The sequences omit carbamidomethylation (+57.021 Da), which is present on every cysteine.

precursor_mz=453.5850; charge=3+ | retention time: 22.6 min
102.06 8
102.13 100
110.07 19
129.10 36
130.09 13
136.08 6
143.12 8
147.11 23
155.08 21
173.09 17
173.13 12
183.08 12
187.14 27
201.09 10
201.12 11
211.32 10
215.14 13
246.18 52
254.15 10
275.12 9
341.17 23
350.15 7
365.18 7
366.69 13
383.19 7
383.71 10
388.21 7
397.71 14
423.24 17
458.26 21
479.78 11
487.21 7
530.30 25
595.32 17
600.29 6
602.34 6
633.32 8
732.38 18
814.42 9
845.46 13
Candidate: EAVTIIHHPDVK
Certainty: very strong, 99%
Mass error: -1.6 ppm
Intensity explained: 64%
Cleavages seen: 9 of 11
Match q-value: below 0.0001
Precursor neutral mass: 1357.733 Da
Order taken from the database: E1-A2, P9-D10
Annotated peaks: a1 (102.06); imm H (110.07); y1-H2O (129.10); y1-NH3 (130.09); y1 (147.11); a2 (173.09); int VT-CO (173.13); b2-H2O (183.08); int TI-CO (187.14); b2 (201.09); int VT (201.12); int TI (215.14); y2 (246.18); int HH (275.12); int HPD (350.15); y6++ (366.69); b4-H2O (383.19); int IHH (388.21); y7++ (423.24); y4 (458.26); y8++ (479.78); int HHPD (487.21); y9++ (530.30); y5 (595.32); y6 (732.38); y7 (845.46)

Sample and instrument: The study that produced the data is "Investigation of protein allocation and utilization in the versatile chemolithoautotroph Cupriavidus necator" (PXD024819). The biological material was derived from Cupriavidus necator H16. The study asks how the chemolithoautotroph Cupriavidus necator H16 allocates its proteome across growth conditions. Cells were grown in chemostats limited by fructose, formate, succinate or ammonium, with the dilution (growth) rate raised stepwise from 0.05 to 0.25 per hour. Steady-state proteomes were quantified label-free and used to constrain a resource balance analysis model. The sample: strain: H16 (DSM 428); genome: GCA_000009285.2; material: whole cells; setting: chemostat steady state; medium: minimal medium, ammonium limitation (fructose carbon source); dilution rate: 0.20 per hour. Proteolysis: trypsin. Mass spectrometer Q Exactive HF, fragmentation HCD.